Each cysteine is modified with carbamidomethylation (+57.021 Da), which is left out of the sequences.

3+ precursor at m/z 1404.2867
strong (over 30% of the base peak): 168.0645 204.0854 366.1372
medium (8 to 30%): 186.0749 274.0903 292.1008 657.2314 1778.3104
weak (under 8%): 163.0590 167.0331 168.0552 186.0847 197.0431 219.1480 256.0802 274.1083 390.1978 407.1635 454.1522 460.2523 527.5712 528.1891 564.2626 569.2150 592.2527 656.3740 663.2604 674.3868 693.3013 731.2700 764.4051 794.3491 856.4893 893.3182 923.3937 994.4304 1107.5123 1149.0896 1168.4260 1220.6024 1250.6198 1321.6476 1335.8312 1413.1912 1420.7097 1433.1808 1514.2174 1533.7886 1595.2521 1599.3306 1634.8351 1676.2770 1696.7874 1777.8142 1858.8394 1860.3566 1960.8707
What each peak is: 390.1978 y3 +NEK | 592.2527 y5 +SD | 693.3013 y6 +T | 794.3491 y7 +T | 923.3937 y8 +E | 994.4304 y9 +A | 1107.5123 y10 +L | 1220.6024 y11 +I | 1321.6476 y12 +T | 1420.7097 y13 +V | 1533.7886 y14 +I | 1634.8351 y15 +T | 460.2523 b4 | 674.3868 b6 +TI | 656.3740 b6-H2O | 856.4893 b8-H2O | 219.1480 a2 | 168.0645 HexNAc-2H2O oxonium | 186.0749 HexNAc-H2O oxonium | 204.0854 HexNAc oxonium | 274.0903 NeuAc-H2O oxonium | 292.1008 NeuAc oxonium | 366.1372 HexHexNAc oxonium | 528.1891 Hex2HexNAc oxonium | 657.2314 HexHexNAcNeuAc oxonium | 1149.0896 Y1++ | 1250.6198 Y2++
Sequence: FVN[Glycan:HexNAc5Hex5NeuAc1]VTIVTILAETTSDNEK (0.90)
Modifications: an N-glycan of composition HexNAc5Hex5NeuAc1 on N3
Chemical formula: C173H284N28O91
Calculated mass: 4209.8456 Da
Precursor mass error: -1.7 ppm
Matched intensity: 81%
Bond coverage: 12 of 18
Observed mass: 4209.838 Da

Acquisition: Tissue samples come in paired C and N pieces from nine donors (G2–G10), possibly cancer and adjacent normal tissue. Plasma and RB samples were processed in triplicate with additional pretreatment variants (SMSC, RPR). The proteins underwent trypsin digestion. Fragmentation = HCD.